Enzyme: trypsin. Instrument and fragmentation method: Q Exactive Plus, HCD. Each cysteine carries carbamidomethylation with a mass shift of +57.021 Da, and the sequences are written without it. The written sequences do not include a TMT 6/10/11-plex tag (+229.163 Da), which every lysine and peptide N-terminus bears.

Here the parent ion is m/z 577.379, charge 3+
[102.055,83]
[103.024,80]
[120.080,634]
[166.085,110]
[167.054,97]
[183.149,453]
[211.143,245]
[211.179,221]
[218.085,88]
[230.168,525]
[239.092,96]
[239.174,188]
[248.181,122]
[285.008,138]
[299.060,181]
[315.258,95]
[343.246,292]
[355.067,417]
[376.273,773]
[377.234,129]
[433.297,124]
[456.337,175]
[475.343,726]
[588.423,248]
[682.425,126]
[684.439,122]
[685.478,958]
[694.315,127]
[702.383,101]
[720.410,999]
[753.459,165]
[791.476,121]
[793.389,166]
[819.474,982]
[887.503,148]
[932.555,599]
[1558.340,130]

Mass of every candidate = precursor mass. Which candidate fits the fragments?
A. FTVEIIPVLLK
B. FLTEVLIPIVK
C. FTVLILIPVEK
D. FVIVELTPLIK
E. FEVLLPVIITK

Best fit: B

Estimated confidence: 99%
Fragment matches: 102.06 = E immonium; 120.08 = F immonium; 183.15 = internal IP-CO; 211.14 = internal IP; 230.17 = intact tag; 343.25 = y4++; 376.27 = y1; 377.23 = b1; 475.34 = y2; 588.42 = y3; 685.48 = y4; 720.41 = b4; 819.47 = b5; 932.56 = b6